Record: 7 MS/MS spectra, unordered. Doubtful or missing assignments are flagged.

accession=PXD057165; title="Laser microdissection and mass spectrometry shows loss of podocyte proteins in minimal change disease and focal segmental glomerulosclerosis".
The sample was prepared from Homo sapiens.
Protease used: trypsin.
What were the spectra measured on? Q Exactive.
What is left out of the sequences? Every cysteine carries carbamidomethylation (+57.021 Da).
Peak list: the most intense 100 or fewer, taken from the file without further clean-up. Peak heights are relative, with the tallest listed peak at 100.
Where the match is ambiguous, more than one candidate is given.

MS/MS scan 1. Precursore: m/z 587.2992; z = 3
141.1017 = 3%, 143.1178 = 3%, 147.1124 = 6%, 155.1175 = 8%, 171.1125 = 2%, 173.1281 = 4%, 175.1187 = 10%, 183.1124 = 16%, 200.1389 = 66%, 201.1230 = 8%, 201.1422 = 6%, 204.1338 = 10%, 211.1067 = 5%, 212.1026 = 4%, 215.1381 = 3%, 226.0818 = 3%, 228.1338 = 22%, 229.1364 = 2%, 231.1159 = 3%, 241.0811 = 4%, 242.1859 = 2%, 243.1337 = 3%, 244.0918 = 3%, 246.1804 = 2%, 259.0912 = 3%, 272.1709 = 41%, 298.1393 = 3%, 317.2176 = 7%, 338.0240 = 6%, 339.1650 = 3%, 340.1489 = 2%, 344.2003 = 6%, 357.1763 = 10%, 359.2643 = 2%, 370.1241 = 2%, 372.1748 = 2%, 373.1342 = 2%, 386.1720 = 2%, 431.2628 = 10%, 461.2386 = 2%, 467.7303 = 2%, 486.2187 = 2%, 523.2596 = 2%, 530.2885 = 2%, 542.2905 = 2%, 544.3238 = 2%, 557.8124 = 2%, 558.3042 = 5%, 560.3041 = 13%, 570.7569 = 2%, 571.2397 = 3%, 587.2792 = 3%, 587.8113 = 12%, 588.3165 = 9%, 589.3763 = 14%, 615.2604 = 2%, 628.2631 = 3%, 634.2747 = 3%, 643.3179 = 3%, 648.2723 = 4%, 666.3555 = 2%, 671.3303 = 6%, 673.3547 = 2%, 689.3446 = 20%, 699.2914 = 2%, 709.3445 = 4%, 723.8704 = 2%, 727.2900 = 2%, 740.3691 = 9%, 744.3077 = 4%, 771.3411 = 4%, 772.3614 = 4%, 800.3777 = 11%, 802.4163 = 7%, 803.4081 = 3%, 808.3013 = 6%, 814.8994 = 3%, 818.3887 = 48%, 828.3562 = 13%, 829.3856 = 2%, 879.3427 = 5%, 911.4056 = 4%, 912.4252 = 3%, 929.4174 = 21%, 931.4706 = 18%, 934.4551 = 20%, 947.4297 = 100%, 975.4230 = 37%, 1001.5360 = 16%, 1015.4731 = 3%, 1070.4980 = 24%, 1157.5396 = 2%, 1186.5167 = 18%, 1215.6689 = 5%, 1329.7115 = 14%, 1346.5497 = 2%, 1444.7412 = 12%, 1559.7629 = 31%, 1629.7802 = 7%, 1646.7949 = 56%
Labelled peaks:
173.1281	a2
175.1187	y1
183.1124	b2-18
201.1230	b2
298.1393	b3-18
372.1748	EEI internal
544.3238	y4
557.8124	y9^2
814.8994	y14-18^2
1001.5360	y8
1070.4980	b10-17
1215.6689	y10
1329.7115	y11
1444.7412	y12
1559.7629	y13
1629.7802	y14-17
1646.7949	y14
Peptide candidates: {"LSDDNTIGK(me)EEIQQR": "85%"}
Modified residues: methylation on K9 | Chemical formula: C72H122N22O29 | Mass error: +0.5 ppm | Matched intensity: 23% | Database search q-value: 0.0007 | Neutral mass: 1758.876 Da

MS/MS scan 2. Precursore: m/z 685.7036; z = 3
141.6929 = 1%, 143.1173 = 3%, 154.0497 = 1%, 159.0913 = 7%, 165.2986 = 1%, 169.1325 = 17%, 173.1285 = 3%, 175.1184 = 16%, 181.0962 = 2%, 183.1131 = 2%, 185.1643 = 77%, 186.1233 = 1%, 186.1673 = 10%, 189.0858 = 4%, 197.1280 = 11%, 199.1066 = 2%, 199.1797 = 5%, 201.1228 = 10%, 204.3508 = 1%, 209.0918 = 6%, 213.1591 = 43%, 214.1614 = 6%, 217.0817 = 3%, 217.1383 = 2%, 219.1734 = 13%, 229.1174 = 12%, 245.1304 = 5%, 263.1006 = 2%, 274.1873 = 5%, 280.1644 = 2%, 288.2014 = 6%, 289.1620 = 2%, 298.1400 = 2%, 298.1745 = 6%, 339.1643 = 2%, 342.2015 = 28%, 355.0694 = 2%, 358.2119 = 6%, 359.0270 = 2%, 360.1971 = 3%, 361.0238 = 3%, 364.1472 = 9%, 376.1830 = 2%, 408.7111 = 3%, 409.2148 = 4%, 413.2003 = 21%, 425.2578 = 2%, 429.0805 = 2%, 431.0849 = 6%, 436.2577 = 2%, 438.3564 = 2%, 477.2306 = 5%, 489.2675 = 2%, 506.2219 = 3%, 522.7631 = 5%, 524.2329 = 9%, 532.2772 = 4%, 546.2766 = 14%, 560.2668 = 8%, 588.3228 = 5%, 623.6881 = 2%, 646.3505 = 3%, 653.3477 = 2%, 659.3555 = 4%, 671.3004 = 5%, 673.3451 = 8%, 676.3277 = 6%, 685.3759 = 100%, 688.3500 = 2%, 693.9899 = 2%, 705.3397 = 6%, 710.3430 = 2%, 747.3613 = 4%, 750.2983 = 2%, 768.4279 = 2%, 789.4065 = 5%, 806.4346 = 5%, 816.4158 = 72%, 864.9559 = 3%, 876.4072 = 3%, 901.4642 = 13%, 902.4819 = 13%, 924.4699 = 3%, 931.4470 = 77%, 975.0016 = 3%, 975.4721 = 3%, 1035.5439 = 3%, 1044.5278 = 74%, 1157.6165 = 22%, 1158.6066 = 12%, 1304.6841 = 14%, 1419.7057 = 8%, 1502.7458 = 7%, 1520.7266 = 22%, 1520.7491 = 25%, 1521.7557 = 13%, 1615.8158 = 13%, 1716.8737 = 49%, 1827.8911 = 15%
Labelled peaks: -
Peptide candidates: no peptide assigned
Neutral mass: 2054.089 Da

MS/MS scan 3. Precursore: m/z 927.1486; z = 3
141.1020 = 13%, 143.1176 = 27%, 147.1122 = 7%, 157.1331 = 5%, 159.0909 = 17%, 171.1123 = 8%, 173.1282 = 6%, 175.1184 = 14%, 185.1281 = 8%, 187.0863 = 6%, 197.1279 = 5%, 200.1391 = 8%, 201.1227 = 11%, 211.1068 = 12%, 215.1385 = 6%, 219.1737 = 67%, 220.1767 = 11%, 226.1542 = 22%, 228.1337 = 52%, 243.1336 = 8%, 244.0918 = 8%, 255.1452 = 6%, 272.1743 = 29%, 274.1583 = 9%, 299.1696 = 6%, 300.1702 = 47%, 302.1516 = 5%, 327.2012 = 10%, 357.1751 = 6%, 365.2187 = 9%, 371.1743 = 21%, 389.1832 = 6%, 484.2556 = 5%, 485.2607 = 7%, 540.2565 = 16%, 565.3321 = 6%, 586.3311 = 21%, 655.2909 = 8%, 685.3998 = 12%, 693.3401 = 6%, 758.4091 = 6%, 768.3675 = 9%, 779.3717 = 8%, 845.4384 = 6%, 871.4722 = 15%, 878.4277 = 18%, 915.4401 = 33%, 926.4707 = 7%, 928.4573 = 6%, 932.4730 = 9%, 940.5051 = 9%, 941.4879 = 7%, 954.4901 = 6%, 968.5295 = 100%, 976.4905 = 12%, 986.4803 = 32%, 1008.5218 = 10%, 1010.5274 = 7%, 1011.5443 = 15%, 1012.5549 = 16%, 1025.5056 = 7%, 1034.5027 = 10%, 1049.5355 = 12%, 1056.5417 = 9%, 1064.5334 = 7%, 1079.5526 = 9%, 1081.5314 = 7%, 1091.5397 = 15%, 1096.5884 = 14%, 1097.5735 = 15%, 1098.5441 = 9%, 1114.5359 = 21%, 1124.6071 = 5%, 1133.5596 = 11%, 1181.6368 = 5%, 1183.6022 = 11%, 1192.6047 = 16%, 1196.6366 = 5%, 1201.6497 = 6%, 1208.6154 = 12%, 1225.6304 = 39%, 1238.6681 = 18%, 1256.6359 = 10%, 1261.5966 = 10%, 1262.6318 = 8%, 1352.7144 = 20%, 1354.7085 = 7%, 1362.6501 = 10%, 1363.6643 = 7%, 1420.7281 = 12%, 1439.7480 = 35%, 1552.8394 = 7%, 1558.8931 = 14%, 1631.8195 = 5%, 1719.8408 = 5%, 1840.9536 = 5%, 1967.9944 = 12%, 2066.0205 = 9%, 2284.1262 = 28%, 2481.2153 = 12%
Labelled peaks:
147.1122	y1
159.0909	imm(W)
200.1391	y2-18
201.1227	y2-17
365.2187	y3
565.3321	y5
940.5051	y8
1011.5443	y9
1012.5549	y9 iso1
1025.5056	b19-18^2
1034.5027	b19^2
1181.6368	y11
1238.6681	y12
1352.7144	y13
1439.7480	y14
1552.8394	y15
Peptide candidates: {"YYTLN(deam)GSKLWISNGGLADIFTVFAK": "90%"}
Modified residues: deamidation on N5 | Chemical formula: C132H195N29O37 | Mass error: -1.0 ppm | Matched intensity: 15% | Neutral mass: 2778.424 Da

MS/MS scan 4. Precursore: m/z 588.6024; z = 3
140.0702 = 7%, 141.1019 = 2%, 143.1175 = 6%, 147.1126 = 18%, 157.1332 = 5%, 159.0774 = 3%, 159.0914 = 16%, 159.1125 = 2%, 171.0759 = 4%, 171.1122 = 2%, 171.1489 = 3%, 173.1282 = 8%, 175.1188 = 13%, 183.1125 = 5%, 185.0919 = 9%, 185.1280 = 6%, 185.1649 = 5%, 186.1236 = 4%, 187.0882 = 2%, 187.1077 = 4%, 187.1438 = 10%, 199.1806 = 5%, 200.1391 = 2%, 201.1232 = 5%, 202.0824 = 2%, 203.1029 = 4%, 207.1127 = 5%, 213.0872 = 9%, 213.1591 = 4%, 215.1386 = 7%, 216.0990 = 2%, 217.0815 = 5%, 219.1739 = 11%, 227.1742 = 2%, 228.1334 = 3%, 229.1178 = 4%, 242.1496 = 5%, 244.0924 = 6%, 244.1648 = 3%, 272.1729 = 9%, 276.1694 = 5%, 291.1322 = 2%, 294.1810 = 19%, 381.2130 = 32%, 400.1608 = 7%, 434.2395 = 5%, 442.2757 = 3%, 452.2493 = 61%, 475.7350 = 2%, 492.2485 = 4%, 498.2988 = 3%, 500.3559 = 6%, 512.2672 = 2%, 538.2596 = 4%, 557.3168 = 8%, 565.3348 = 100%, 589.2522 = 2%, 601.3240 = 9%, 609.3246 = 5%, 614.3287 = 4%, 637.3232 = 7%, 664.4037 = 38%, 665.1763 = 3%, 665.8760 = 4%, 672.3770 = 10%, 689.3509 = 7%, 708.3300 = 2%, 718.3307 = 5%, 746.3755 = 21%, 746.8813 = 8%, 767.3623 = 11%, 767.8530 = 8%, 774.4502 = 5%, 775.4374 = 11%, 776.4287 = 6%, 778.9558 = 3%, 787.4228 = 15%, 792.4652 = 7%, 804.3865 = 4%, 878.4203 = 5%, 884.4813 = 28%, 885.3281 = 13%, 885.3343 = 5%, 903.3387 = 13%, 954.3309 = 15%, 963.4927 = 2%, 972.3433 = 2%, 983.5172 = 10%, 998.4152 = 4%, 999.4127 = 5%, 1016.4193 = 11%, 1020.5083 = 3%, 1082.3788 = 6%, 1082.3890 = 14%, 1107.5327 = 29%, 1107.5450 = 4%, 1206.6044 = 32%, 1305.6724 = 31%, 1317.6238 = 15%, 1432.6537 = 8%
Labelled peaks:
147.1126	y1
157.1332	IA-28 internal
159.0774	AS internal
185.1280	IA internal
185.1649	VI-28 internal
200.1391	QV-28 internal
203.1029	a2
213.0872	b2-18
213.1591	VI internal
216.0990	DQ-28 internal
217.0815	TD internal
228.1334	QV internal
244.0924	DQ internal
276.1694	y2-18
294.1810	y2
381.2130	y3
434.2395	y4-18
452.2493	y4
565.3348	y5
664.4037	y6
767.3623	y14^2
774.4502	y7-18
775.4374	y7-17
792.4652	y7
954.3309	b9-18
972.3433	b9
1082.3890	b10-18
1317.6238	y12
1432.6537	y13
Peptide candidates: {"ETTDTDTADQVIASFK with a sodium ion in place of a proton (+21.982 Da); the site is not settled": "90%"}
Neutral mass: 1762.785 Da

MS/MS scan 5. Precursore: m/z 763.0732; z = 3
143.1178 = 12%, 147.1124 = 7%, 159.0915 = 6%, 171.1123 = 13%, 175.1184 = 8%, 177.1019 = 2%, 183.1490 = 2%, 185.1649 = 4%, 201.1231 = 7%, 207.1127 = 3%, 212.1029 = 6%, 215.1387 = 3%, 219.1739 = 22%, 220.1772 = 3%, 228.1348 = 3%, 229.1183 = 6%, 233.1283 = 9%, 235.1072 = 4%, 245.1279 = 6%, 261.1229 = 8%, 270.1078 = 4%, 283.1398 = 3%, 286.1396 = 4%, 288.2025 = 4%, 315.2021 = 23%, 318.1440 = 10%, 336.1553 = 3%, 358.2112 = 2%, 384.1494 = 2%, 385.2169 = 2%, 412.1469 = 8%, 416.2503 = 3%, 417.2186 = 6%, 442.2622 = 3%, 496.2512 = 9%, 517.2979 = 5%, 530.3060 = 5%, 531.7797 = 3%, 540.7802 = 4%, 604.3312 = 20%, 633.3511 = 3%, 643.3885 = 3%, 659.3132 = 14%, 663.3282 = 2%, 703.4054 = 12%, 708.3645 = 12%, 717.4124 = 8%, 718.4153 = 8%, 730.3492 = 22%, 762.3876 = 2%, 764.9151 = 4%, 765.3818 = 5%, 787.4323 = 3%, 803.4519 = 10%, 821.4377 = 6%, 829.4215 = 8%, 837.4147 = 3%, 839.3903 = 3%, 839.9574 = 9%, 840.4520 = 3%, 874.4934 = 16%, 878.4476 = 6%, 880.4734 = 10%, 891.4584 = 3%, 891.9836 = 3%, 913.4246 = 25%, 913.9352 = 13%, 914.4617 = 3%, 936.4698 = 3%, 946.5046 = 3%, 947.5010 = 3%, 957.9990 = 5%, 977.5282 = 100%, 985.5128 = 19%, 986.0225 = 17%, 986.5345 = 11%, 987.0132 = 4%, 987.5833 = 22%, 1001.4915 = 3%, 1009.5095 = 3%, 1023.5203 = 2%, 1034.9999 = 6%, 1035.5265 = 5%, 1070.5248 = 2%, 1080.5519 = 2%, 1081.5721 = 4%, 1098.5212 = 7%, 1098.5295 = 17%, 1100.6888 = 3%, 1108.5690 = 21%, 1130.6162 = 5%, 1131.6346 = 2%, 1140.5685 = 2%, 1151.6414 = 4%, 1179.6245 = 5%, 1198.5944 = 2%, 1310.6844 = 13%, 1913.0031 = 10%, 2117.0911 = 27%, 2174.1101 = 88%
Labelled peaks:
143.1178	a2
147.1124	y1
171.1123	b2
201.1231	y2-17
207.1127	SF-28 internal
229.1183	VE internal
233.1283	PY-28 internal
235.1072	SF internal
261.1229	PY internal
315.2021	y3
416.2503	y4
517.2979	y5
531.7797	b10-18^2
540.7802	b10^2
604.3312	y6
663.3282	PYISTT internal
708.3645	b7
717.4124	y7
837.4147	b8
839.9574	y15^2
840.4520	y15^2 iso1
880.4734	y8
936.4698	b17^2
977.5282	y9
985.5128	y18^2
986.0225	y18^2 iso1
987.0132	b18^2
1035.5265	b19^2
1080.5519	b10
1108.5690	y10
1151.6414	a11
1179.6245	b11
1310.6844	b12
1913.0031	y17
2117.0911	y19
2174.1101	y20
Peptide candidates: {"IGFGSFVEK(me)TVMPYISTTPAK": "80%"}
Neutral mass: 2286.198 Da

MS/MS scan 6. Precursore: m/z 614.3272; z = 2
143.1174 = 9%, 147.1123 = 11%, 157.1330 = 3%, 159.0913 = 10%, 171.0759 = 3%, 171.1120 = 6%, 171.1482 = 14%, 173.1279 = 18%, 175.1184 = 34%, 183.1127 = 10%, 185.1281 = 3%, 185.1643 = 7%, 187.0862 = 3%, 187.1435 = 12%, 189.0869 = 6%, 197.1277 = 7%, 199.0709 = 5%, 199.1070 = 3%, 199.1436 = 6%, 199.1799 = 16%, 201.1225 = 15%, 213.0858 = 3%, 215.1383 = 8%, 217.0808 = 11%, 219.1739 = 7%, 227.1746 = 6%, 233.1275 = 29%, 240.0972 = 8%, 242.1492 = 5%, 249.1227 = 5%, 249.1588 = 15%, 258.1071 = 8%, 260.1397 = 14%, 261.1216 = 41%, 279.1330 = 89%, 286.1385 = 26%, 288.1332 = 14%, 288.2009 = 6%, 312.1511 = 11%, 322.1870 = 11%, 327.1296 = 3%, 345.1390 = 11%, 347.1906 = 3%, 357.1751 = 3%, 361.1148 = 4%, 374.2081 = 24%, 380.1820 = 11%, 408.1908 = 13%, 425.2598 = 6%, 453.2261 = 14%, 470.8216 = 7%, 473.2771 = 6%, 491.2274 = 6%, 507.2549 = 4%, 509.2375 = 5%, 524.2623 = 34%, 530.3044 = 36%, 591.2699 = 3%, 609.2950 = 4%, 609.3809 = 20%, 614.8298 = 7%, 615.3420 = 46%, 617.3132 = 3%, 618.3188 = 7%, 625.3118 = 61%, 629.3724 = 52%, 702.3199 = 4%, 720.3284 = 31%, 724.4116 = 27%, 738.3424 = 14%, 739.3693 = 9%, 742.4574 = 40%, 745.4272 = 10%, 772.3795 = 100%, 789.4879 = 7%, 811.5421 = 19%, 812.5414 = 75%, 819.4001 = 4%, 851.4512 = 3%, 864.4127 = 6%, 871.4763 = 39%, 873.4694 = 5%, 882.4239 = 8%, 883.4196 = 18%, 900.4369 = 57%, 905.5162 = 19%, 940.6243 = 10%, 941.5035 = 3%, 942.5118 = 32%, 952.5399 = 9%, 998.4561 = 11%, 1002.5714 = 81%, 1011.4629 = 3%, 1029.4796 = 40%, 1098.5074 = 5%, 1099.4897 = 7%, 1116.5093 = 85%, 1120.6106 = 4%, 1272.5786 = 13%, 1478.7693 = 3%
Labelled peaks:
175.1184	y1
286.1385	b3
357.1751	b4
425.2598	y3
609.3809	y5
724.4116	y6
871.4763	y7
942.5118	y8
Peptide candidates: {"DGLAFN(deam)ALIHR": "65%"}
Neutral mass: 1226.640 Da

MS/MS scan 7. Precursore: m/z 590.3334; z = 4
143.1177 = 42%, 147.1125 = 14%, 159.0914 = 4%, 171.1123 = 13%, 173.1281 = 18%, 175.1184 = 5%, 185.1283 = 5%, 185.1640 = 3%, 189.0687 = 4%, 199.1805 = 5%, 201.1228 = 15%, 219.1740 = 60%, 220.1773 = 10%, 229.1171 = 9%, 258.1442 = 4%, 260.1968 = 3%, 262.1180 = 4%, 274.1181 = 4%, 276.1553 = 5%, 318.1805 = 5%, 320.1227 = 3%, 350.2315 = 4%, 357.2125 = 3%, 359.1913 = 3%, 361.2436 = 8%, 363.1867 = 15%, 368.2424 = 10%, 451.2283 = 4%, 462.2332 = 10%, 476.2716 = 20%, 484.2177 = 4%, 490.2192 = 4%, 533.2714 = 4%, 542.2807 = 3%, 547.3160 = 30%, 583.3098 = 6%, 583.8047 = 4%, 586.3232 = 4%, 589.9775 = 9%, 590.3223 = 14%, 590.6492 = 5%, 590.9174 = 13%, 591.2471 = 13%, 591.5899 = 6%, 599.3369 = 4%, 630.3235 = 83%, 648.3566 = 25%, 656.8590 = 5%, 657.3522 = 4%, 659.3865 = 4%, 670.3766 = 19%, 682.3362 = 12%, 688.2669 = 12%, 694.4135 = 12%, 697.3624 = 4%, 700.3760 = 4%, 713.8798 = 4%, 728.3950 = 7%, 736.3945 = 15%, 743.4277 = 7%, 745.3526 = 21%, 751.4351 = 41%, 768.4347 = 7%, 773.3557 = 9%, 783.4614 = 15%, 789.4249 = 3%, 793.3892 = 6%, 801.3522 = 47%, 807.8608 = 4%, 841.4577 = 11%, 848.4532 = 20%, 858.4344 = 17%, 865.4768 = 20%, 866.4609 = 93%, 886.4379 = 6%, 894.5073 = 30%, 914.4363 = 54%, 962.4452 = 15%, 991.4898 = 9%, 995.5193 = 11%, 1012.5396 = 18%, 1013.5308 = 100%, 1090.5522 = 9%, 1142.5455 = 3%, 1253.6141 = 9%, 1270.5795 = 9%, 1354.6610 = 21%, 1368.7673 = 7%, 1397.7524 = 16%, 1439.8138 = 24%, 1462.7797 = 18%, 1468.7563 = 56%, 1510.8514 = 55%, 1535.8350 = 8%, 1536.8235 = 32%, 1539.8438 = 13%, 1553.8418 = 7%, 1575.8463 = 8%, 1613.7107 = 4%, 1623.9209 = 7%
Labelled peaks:
147.1125	y1
258.1442	y2-18
276.1553	y2
357.2125	b3
359.1913	y7-18^2
363.1867	y3
476.2716	y4
547.3160	y5
599.3369	b5
648.3566	y6
670.3766	b6
783.4614	b7
1368.7673	b12
1439.8138	b13
1462.7797	y14
1510.8514	b14
1575.8463	y15
1623.9209	b15
Peptide candidates: {"LKDLEALLNSK(me)EAALSTALSEK": "70%", "LKDLEALLNSKE(me)AALSTALSEK": "15%"}
Neutral mass: 2357.304 Da